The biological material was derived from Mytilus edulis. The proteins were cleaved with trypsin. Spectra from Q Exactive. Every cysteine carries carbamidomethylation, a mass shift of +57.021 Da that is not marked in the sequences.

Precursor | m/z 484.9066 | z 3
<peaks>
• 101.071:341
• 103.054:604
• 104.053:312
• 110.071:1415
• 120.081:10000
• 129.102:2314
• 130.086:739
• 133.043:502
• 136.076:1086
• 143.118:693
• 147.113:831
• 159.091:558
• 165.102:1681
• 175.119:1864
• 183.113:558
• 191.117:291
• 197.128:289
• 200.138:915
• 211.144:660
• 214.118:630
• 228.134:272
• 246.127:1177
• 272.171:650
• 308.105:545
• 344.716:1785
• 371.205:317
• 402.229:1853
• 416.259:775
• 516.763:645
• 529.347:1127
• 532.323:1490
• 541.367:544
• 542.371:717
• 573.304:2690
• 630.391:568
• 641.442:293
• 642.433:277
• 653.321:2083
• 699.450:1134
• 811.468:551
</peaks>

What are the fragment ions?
{"y1 +R": 175.119, "y4 +PIF": 532.323, "y5^2+ +R": 344.716, "y6^2+ +D": 402.229, "y8^2+ +ND": 516.763, "y9^2+ +L": 573.304, "y10^2+ +C": 653.321, "b2 +FC": 308.105, "PI internal": 211.144, "LN internal": 228.134, "F immonium": 120.081, "C(cam) immonium": 133.043}

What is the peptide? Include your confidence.
FCLNDDRPIFR - 0.99
Another precursor seems to contribute: AKELLAQGLLLQR, charge 3, m/z 484.97; its peaks: b2 200.138, y3 416.259, y4 529.347, y5 642.433, y6 699.450, b8 811.468